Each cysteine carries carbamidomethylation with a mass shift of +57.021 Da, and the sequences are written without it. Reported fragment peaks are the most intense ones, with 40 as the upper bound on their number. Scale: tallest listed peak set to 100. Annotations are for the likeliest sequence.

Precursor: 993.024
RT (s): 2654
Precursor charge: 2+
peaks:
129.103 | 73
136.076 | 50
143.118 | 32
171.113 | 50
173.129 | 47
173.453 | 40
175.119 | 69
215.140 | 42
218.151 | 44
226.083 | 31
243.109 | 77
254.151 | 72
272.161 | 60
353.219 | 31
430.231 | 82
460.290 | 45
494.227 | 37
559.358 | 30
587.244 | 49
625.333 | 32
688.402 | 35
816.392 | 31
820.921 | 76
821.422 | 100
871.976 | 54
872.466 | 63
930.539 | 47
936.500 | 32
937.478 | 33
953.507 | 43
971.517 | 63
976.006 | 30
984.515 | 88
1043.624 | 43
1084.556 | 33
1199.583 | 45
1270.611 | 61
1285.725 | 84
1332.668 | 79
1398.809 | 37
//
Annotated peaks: 175.119 -> y1 +R, 460.290 -> y4 +ATL, 559.358 -> y5 +V, 688.402 -> y6 +E, 930.539 -> y8 +NK, 1043.624 -> y9 +L, 1285.725 -> y11 +NQ, 1398.809 -> y12 +I, 871.976 -> y15++ +SQE, 243.109 -> b2 +NQ, 587.244 -> b5 +SQE, 226.083 -> b2-NH3, 984.515 -> p-NH3++, 254.151 -> VAT-H2O internal, 272.161 -> VAT internal
Match: NQSQEINQLNKEVATLR
Estimated confidence: 0.99
Other candidates: nothing close
Modified residues: none
Intensity explained: 40%
Stretches of unproven order: N1-Q2, S3-E5, N7-Q8, N10-K11, A14-L16

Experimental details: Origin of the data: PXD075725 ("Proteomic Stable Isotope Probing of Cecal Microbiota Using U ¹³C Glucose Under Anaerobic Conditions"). Experimental condition: organism: mouse cecal microbiota; treatment: 100% U-13C glucose labelling; medium: deoxygenated M9 medium with 0.3 g/L sodium thioglycolate; setting: anaerobic incubation. Enzyme: trypsin. The peptide ions were fragmented by HCD; the mass spectrometer was Orbitrap Fusion Lumos.